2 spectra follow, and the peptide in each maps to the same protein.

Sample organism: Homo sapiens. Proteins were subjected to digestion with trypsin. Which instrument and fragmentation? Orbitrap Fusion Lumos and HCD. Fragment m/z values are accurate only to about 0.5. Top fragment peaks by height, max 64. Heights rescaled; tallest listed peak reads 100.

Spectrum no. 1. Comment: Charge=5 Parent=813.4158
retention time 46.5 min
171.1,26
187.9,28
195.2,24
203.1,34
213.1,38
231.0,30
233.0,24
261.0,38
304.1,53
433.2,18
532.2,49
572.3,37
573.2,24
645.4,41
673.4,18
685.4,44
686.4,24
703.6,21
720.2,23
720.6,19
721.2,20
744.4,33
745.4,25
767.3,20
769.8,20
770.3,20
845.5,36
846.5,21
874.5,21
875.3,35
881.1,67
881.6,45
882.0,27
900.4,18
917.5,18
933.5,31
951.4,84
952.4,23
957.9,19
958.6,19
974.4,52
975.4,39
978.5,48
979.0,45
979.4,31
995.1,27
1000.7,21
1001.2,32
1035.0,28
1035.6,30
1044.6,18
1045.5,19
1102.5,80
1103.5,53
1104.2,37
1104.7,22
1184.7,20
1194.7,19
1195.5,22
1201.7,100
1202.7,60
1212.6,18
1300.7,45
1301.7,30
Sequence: METKTESSGIETEPTVHHLPLSTEKVVQETVLVEER
Confidence: confident, 99%
Identified fragments:
ion	m/z
y2	304.1
y3	433.2
y4	532.2
y5	645.4
y6	744.4
y7	845.5
y8	974.4
y9	1102.5
y10	1201.7
y11	1300.7
y17^2+	978.5
y18^2+	1035.6
y23^3+	881.1
y26^3+	1000.7
b2	261.0
b6	720.2
b9	951.4
y10-NH3	1184.7
b19-H2O^2+	1045.5
a2	233.0
y7 13C	846.5
b9 13C	952.4
y8 13C	975.4
y9 13C	1103.5
y10 13C	1202.7
y11 13C	1301.7

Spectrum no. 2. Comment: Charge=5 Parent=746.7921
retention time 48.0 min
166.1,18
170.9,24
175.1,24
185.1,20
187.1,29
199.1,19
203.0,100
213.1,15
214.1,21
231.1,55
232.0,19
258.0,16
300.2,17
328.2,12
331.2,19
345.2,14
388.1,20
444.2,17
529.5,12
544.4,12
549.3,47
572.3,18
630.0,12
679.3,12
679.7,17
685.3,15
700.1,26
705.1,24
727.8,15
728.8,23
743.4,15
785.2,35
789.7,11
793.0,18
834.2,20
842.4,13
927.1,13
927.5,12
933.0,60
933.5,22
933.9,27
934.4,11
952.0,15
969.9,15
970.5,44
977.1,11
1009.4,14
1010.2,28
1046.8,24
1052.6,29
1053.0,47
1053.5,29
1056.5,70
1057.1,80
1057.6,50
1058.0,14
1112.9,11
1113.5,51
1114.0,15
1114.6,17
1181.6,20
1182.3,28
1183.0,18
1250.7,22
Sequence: TESSGIETEPTVHHLPLSTEKVVQETVLVEERR
Confidence: confident, 99%
Identified fragments:
ion	m/z
y1	175.1
y2	331.2
y2^2+	166.1
y10^2+	630.0
y13^2+	793.0
y16^2+	952.0
y18^2+	1056.5
y19^2+	1113.5
y20^2+	1181.6
y21^2+	1250.7
y24^3+	933.0
y27^3+	1053.0
b2	231.1
b2-H2O	213.1
b5-H2O	444.2
a2	203.0
precursor-H2O^5+	743.4

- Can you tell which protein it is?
  Band 4.1-like protein 3 (EPB41L3, Q9Y2J2).

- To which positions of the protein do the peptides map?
  METKTESSGIETEPTVHHLPLSTEKVVQETVLVEER (826-861), TESSGIETEPTVHHLPLSTEKVVQETVLVEERR (830-862).

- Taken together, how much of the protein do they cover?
  37/1087 residues (3%).